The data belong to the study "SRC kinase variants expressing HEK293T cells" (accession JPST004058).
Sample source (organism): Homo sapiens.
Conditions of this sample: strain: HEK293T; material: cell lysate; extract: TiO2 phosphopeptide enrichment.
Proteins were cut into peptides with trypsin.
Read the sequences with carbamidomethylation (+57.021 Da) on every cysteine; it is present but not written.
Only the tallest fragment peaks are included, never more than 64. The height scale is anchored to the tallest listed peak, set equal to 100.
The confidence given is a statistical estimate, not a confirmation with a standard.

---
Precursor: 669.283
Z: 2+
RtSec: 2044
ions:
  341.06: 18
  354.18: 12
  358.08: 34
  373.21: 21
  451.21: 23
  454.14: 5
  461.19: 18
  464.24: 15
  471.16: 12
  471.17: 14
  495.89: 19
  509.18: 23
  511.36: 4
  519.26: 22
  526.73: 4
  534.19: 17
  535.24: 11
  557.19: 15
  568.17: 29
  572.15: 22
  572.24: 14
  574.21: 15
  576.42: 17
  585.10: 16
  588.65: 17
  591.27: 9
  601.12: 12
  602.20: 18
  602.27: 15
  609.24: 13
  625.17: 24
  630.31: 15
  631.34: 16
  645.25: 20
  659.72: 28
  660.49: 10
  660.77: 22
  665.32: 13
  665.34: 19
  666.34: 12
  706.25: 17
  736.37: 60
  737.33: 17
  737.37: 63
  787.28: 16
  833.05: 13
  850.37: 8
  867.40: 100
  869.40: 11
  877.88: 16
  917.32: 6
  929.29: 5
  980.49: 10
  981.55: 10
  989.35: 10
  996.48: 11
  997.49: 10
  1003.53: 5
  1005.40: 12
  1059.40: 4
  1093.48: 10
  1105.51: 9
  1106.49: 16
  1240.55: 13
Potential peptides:
  Y[Phospho]NIMAFNAADK, probability 0.99
Molecular formula: C56H85N14O20PS
Monoisotopic mass: 1336.5523 Da
Explained intensity: 30%
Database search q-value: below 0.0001
Organism: Homo sapiens
Order not fixed by the main ion series: Y1-N2, F6-A8, A9-K11
Ion assignments: 665.32 y6; 736.37 y7; 867.40 y8; 980.49 y9; 358.08 b2; 471.17 b3; 602.20 b4; 1005.40 b8; 850.37 y8-NH3; 341.06 b2-NH3; 454.14 b3-NH3; 917.32 b7-NH3; 1059.40 b9-NH3; 574.21 a4; 660.77 precursor-NH3^2